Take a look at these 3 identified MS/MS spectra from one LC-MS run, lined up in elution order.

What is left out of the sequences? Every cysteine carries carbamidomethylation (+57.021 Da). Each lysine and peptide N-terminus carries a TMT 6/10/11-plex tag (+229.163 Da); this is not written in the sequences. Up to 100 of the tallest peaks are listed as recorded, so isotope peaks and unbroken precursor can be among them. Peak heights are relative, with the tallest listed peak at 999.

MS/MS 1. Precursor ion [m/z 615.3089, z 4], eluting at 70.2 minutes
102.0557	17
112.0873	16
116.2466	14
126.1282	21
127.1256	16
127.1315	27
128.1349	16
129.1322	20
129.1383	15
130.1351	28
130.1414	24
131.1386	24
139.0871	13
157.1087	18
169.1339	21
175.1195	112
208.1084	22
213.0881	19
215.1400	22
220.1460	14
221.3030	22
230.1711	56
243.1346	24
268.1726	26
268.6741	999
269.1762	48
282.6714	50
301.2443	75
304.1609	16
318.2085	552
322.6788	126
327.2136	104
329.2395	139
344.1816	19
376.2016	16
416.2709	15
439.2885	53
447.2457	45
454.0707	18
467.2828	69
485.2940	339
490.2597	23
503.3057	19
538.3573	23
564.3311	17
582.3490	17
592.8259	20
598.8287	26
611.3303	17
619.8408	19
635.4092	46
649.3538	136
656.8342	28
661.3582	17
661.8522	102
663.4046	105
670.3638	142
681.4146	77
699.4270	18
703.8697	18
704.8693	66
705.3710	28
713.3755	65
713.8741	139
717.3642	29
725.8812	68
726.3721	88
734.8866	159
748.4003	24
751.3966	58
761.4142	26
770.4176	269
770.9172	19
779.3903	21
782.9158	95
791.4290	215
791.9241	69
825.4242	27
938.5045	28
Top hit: VSS(ph)PVLETVQQRT(ph)PSRER, 0.90 or VSS(ph)PVLETVQQRTPS(ph)RER, 0.05
Protein: Serine/arginine repetitive matrix protein 2 (Srrm2, Q8BTI8); Protein positions: 1358-1375; Order not fixed by the main ion series: S3-V5, L6-T13, P14-R16
Fragment annotation, assuming the first: 175.1195 y1 | 304.1609 y2 | 322.6788 y5^2 | 329.2395 b1 | 416.2709 b2 | 779.3903 b5 | 157.1087 y1-18 | 619.8408 y10-98^2 | 670.3638 y11-98^2 | 734.8866 y12-98^2 | 791.4290 y13-98^2 | 485.2940 b3-98 | 582.3490 b4-98 | 681.4146 b5-98 | 301.2443 a1 | 751.3966 a5 | 344.1816 internal LET | 102.0557 E immonium | 112.0873 R-17 immonium | 230.1711 tag ion | 126.1282 reporter | 127.1256 reporter | 127.1315 reporter | 128.1349 reporter | 129.1322 reporter | 129.1383 reporter | 130.1351 reporter | 130.1414 reporter | 131.1386 reporter | 791.9241 y13-98^2 isotope

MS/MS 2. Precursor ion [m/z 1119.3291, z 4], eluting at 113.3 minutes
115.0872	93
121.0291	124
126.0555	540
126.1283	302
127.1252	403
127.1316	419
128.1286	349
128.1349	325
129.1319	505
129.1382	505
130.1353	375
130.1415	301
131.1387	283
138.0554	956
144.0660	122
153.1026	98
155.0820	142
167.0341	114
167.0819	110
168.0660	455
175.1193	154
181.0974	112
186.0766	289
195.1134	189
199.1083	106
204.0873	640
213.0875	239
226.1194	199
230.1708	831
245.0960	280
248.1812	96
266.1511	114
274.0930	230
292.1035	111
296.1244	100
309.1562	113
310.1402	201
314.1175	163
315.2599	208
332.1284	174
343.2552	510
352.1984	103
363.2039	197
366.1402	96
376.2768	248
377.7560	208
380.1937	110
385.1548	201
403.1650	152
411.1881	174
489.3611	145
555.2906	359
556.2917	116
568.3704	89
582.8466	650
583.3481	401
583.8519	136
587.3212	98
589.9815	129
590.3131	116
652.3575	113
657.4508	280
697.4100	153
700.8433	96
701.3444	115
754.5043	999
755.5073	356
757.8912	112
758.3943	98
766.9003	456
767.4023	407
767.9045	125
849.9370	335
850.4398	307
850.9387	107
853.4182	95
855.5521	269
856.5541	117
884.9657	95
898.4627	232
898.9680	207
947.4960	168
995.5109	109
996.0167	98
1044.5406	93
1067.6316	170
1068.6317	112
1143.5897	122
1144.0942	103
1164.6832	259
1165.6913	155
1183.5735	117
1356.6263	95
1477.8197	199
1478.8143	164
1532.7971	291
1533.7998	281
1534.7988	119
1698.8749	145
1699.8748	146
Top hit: IPQEPRPSPEGDPS(ph)PPPPPTPM(ox)SALVPDTPPDTPPALK, 0.90
Protein: MAP7 domain-containing protein 1 (Map7d1, A2AJI0); Protein positions: 21-58; Order not fixed by the main ion series: P2-Q3, P5-D12, P13-V26, P27-T29, P31-D32, P35-A36
Fragment annotation: 376.2768 y1 | 489.3611 y2 | 657.4508 y4 | 754.5043 y5 | 377.7560 y5^2 | 855.5521 y6 | 1067.6316 y8 | 1164.6832 y9 | 582.8466 y9^2 | 1477.8197 y12 | 343.2552 b1 | 568.3704 b3 | 697.4100 b4 | 1532.7971 b12 | 766.9003 b12^2 | 757.8912 b12-18^2 | 1698.8749 b14-98 | 849.9370 b14-98^2 | 898.4627 b15-98^2 | 995.5109 b17-98^2 | 1183.5735 b20-17^2 | 315.2599 a1 | 266.1511 internal PPA | 310.1402 internal PPD | 314.1175 internal PM(ox)S-18 | 332.1284 internal PM(ox)S | 403.1650 internal PM(ox)SA | 411.1881 internal PSPE | 587.3212 internal PPPPPT | 230.1708 tag ion | 126.1283 reporter | 127.1252 reporter | 127.1316 reporter | 128.1286 reporter | 128.1349 reporter | 129.1319 reporter | 129.1382 reporter | 130.1353 reporter | 130.1415 reporter | 131.1387 reporter | 583.3481 y9^2 isotope | 583.8519 y9^2 2nd isotope | 755.5073 y5 isotope | 758.3943 b12-18^2 isotope | 767.4023 b12^2 isotope | 767.9045 b12^2 2nd isotope | 850.4398 b14-98^2 isotope | 850.9387 b14-98^2 2nd isotope | 856.5541 y6 isotope | 898.9680 b15-98^2 isotope | 996.0167 b17-98^2 isotope | 1068.6317 y8 isotope | 1165.6913 y9 isotope | 1478.8143 y12 isotope | 1533.7998 b12 isotope | 1534.7988 b12 2nd isotope | 1699.8748 b14-98 isotope

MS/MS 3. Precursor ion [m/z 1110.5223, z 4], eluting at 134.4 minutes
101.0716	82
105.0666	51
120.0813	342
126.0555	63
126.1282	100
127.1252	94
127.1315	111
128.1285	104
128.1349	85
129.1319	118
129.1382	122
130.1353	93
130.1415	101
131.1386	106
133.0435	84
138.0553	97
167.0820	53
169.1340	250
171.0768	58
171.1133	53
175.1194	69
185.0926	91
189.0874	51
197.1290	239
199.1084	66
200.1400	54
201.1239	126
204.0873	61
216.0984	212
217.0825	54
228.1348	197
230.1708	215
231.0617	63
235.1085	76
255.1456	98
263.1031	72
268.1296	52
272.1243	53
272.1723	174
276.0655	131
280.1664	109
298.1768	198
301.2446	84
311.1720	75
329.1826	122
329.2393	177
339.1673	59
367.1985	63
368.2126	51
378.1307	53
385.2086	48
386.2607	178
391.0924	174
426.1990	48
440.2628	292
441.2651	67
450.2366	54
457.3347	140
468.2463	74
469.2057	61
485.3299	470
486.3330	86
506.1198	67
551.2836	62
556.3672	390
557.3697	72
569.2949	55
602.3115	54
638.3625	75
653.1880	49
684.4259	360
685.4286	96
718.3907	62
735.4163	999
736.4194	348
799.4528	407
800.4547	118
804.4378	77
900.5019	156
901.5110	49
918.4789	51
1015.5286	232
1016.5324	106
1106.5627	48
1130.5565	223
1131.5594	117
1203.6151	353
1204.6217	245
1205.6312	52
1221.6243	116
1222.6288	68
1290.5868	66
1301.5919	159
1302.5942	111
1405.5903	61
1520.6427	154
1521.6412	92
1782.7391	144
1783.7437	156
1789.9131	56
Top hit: VGVAQDTDDCDDFDISQLNLTPVTSTTPSTNS(ph)PPTPAPR, 0.98
Protein: Disabled homolog 1 (Dab1, P97318); Protein positions: 483-521; Order not fixed by the main ion series: F13-D14, I15-T27, P28-S32, P34-T35, P36-A37
Fragment annotation: 175.1194 y1 | 272.1723 y2 | 440.2628 y4 | 638.3625 y6 | 735.4163 y7 | 368.2126 y7^2 | 1301.5919 y12 | 329.2393 b1 | 386.2607 b2 | 485.3299 b3 | 556.3672 b4 | 684.4259 b5 | 799.4528 b6 | 900.5019 b7 | 1015.5286 b8 | 1130.5565 b9 | 1290.5868 b10 | 1520.6427 b12 | 1782.7391 b14 | 255.1456 y2-17 | 311.1720 y6-17^2 | 718.3907 y7-17 | 804.4378 y8-98 | 918.4789 y9-98 | 1106.5627 y11-98 | 1203.6151 y12-98 | 602.3115 y12-98^2 | 1789.9131 y18-98 | 301.2446 a1 | 457.3347 a3 | 167.0820 internal PS-18 | 169.1340 internal PV-28 | 171.0768 internal TS-18 | 171.1133 internal VA | 185.0926 internal PS | 189.0874 internal TS | 197.1290 internal PV | 199.1084 internal TP | 200.1400 internal LN-28 | 201.1239 internal IS | 216.0984 internal SQ | 217.0825 internal DT | 228.1348 internal LN | 231.0617 internal DD | 235.1085 internal DF-28 | 263.1031 internal DF | 276.0655 internal DC | 280.1664 internal TPV-18 | 298.1768 internal TPV | 329.1826 internal ISQ | 367.1985 internal PTPA | 378.1307 internal DDF | 385.2086 internal PVTS | 391.0924 internal DDC | 506.1198 internal DDCD | 101.0716 Q immonium | 120.0813 F immonium | 133.0435 C(cam) immonium | 230.1708 tag ion | 126.1282 reporter | 127.1252 reporter | 127.1315 reporter | 128.1285 reporter | 128.1349 reporter | 129.1319 reporter | 129.1382 reporter | 130.1353 reporter | 130.1415 reporter | 131.1386 reporter | 441.2651 y4 isotope | 486.3330 b3 isotope | 557.3697 b4 isotope | 685.4286 b5 isotope | 736.4194 y7 isotope | 800.4547 b6 isotope | 901.5110 b7 isotope | 1016.5324 b8 isotope | 1131.5594 b9 isotope | 1204.6217 y12-98 isotope | 1205.6312 y12-98 2nd isotope | 1302.5942 y12 isotope | 1521.6412 b12 isotope | 1783.7437 b14 isotope

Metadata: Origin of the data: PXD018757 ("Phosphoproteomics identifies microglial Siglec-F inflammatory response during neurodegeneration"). Organism: Mus musculus. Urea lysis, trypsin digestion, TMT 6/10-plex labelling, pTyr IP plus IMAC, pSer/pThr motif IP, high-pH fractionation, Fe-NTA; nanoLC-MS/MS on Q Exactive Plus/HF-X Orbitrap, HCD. Sample conditions: method: TMT labelled, phosphopeptide enrichment, LC-MS/MS. Digested with trypsin. Which fragmentation method? HCD.